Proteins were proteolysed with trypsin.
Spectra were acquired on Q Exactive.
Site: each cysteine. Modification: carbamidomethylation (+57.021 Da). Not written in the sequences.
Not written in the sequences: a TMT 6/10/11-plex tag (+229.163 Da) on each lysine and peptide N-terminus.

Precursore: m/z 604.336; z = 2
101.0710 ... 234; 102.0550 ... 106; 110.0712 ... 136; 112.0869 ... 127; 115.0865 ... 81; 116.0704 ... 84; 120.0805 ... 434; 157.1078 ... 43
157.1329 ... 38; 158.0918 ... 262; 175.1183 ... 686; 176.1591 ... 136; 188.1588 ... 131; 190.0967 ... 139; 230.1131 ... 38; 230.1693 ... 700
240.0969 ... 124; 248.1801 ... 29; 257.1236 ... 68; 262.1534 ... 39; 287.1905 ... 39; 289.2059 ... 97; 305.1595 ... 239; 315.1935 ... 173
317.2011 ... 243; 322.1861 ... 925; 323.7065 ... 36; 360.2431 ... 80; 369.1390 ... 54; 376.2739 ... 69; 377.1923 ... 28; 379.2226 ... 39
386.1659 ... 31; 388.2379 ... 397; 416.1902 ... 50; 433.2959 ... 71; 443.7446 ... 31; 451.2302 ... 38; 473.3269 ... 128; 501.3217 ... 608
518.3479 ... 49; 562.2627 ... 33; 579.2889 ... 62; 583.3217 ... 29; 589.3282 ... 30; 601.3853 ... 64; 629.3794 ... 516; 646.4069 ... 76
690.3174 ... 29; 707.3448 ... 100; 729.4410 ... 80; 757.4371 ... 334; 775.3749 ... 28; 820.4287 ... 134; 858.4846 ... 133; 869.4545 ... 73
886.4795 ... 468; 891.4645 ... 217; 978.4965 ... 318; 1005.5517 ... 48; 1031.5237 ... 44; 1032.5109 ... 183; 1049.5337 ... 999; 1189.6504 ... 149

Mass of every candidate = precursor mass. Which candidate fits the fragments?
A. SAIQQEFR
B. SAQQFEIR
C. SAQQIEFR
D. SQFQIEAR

Candidate A, SAIQQEFR. Totals of matched b and y ions: 13 for A, 5 for B, 9 for C and 3 for D.

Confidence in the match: firm
Fragment matches:
- 175.1183: y1
- 322.1861: y2
- 451.2302: y3
- 579.2889: y4
- 707.3448: y5
- 820.4287: y6
- 891.4645: y7
- 317.2011: b1
- 388.2379: b2
- 501.3217: b3
- 629.3794: b4
- 757.4371: b5
- 886.4795: b6
- 157.1078: y1-H2O
- 158.0918: y1-NH3
- 305.1595: y2-NH3
- 562.2627: y4-NH3
- 690.3174: y5-NH3
- 869.4545: b6-NH3
- 289.2059: a1
- 360.2431: a2
- 473.3269: a3
- 601.3853: a4
- 729.4410: a5
- 858.4846: a6
- 257.1236: int(QQ)
- 386.1659: int(QQE)
- 101.0710: imm Q
- 102.0550: imm E
- 112.0869: imm R-NH3
- 120.0805: imm F
- 230.1693: tag ion